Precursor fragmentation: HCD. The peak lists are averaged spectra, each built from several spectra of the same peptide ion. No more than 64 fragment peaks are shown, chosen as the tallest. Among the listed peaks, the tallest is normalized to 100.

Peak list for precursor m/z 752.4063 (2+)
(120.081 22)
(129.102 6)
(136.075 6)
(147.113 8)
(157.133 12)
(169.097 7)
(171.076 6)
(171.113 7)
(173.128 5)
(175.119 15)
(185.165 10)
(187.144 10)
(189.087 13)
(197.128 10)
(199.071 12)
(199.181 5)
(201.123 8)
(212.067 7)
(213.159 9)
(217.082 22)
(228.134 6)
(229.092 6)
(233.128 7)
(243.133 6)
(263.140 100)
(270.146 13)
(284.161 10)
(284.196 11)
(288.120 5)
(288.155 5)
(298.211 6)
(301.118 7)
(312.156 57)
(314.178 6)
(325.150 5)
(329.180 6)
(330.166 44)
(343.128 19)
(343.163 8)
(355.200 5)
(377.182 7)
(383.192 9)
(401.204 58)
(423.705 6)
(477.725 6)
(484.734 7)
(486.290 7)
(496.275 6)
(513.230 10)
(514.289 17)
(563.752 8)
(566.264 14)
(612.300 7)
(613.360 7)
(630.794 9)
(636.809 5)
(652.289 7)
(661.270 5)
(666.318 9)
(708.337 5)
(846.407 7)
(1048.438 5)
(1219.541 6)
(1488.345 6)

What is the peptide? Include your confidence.
DTIALVVSTLNNPF
Estimated probability: 99%

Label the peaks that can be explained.
120.081,F immonium
185.165,int LV-CO
189.087,a2
199.071,b2-H2O
213.159,int LV
217.082,b2
228.134,int LN
229.092,int NN
263.140,y2
270.146,int VST-H2O
284.196,int ALV
288.155,int VST
298.211,int IAL
312.156,b3-H2O
329.180,int TLN
330.166,b3
377.182,y3
383.192,b4-H2O
401.204,b4
486.290,a5
496.275,b5-H2O
514.289,b5
613.360,b6

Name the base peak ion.
The identity of the m/z 263.140 peak is y2: the last 2 residues (PF), charge 1+.

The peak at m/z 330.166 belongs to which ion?
m/z 330.166 is b3: the first 3 residues (DTI), charge 1+.

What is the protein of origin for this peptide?
Ribose import binding protein RbsB (rbsB, P02925), residues 27 to 40.

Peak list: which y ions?
y2 and y3.